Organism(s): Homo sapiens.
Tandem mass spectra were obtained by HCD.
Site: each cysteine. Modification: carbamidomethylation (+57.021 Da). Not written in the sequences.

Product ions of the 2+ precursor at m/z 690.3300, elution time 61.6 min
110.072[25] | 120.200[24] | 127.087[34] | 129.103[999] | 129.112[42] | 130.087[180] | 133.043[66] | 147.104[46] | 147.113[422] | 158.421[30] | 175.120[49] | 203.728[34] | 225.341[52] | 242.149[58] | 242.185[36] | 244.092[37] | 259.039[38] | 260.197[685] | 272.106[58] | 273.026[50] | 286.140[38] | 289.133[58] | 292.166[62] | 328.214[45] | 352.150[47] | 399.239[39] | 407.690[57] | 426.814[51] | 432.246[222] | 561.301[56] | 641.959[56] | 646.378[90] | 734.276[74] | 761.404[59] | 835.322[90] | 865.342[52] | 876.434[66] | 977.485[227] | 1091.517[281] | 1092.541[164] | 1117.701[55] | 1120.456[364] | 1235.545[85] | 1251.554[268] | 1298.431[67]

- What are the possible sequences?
  1. KCNTDDTIGDLK [99%]

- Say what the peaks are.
  - y1, 147.113
- y2, 260.197
- y4, 432.246
- y6, 646.378
- y7, 761.404
- y8, 876.434
- y9, 977.485
- y10, 1091.517
- y11, 1251.554
- b2, 289.133
- b6, 734.276
- b7, 835.322
- b10, 1120.456
- y1-H2O, 129.103
- y1-NH3, 130.087
- y2-H2O, 242.185
- b2-NH3, 272.106
- int IGD, 286.140
- immonium C(cam), 133.043

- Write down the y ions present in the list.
  y1, y2, y4, y6, y7, y8, y9, y10 and y11.

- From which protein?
  Ubiquitin-like protein 5 (UBL5, Q9BZL1), residues 17 to 28.

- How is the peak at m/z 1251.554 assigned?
  Peak at m/z 1251.554, assigned y11: the last 11 residues (CNTDDTIGDLK), charge 1+.

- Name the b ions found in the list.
  b2, b6, b7 and b10.